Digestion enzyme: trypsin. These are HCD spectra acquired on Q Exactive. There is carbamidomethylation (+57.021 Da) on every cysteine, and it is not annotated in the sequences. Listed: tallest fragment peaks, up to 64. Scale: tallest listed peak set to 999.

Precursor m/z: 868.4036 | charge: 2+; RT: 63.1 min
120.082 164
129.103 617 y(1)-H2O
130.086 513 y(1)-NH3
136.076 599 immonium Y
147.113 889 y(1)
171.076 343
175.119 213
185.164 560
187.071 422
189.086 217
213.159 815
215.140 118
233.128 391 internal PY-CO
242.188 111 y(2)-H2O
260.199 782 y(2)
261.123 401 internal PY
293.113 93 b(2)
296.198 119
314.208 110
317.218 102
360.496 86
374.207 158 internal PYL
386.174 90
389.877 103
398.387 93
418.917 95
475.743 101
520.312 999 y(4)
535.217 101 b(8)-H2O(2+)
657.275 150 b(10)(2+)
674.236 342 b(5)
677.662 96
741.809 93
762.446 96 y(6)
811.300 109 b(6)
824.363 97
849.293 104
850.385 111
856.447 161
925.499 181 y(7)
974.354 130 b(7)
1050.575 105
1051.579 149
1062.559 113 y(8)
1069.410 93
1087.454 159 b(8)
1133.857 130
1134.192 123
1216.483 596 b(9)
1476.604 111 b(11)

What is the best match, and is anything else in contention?
1. YEEDHHYLEPYLK [0.99]

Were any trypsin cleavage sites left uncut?
No missed cleavages.

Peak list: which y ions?
y1, y2, y4, y6, y7 and y8.

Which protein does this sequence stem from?
Cytochrome b-c1 complex subunit 7 (LOC100219261, B5FZH4), residues 84 to 96.